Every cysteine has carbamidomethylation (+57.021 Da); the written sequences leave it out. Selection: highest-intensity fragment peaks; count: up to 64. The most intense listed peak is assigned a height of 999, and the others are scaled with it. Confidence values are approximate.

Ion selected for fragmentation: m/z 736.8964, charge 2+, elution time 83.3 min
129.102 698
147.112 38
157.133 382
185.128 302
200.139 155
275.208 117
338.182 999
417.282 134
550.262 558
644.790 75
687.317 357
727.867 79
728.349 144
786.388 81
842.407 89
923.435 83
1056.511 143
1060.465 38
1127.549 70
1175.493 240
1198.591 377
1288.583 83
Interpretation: GRVEWVDVDAAKK (prob. 90%)
Mods: none
Chemical formula: C65H105N19O20
Precursor mass error: -0.1 ppm
Cleavages seen: 4 of 12
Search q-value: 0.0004
Protein match: Small ribosomal subunit protein uS4 (rpsD, Q88QL2)
Location: 166-178
Taxon: Pseudomonas putida
Order not shown by the fragments: G1-D9
Fragment ions:
147.112  y1
275.208  y2
417.282  y4
1056.511  b9
1127.549  b10
1198.591  b11
129.102  y1-18
Likely interfering peptide: AIIDNCVHPDYR, 2+, precursor 736.85. Ions: b2 185.128, y2 338.182, y4 550.262, b6 687.317, y6 786.388, b8 923.435, y8 1060.465, y9 1175.493, y10 1288.583

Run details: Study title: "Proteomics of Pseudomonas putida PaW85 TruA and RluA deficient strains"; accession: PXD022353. The sample was sourced from Pseudomonas putida KT2440. The sample: strain: PaW85 (KT2440 isogenic); material: whole cells; genotype: truA deletion; medium: M9 glucose + casamino acids; time: mid-log phase. The enzyme used for digestion was trypsin. MS/MS acquired on LTQ Orbitrap XL.